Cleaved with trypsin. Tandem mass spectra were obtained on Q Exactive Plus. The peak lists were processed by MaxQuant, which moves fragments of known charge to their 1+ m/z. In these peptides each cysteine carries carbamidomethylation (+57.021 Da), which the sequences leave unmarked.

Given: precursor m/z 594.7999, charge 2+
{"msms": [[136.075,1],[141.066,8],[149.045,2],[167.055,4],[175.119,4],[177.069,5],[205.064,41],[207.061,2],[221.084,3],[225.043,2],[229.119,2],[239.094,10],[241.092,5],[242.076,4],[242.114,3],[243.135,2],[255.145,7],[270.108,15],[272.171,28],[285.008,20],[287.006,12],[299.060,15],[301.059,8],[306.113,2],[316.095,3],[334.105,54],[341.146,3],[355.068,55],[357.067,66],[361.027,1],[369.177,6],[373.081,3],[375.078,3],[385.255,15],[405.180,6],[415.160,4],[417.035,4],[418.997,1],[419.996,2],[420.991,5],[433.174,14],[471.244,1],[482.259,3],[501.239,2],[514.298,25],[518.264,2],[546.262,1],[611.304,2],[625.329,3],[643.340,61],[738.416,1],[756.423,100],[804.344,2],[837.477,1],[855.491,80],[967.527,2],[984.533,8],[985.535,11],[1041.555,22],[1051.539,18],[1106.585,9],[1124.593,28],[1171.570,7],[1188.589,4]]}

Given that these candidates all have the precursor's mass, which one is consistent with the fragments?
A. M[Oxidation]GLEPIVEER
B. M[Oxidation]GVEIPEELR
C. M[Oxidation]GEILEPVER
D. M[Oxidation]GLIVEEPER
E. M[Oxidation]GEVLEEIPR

E fits best. Matched fragment ions of the b and y series: 4 for A, 8 for B, 6 for C, 4 for D and 14 for E.

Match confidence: 99%
Fragment ions:
141.066: b2-64
175.119: y1
177.069: a2
205.064: b2
229.119: int EV
243.135: int LE
255.145: y2-17
270.108: b3-64
272.171: y2
306.113: a3
316.095: b3-18
334.105: b3
369.177: b4-64
385.255: y3
405.180: a4
415.160: b4-18
433.174: b4
471.244: int EVLE
482.259: b5-64
514.298: y4
518.264: a5
546.262: b5
611.304: b6-64
625.329: y5-18
643.340: y5
738.416: y6-18
756.423: y6
804.344: b7
837.477: y7-18
855.491: y7
984.533: y8
1041.555: y9
1188.589: parent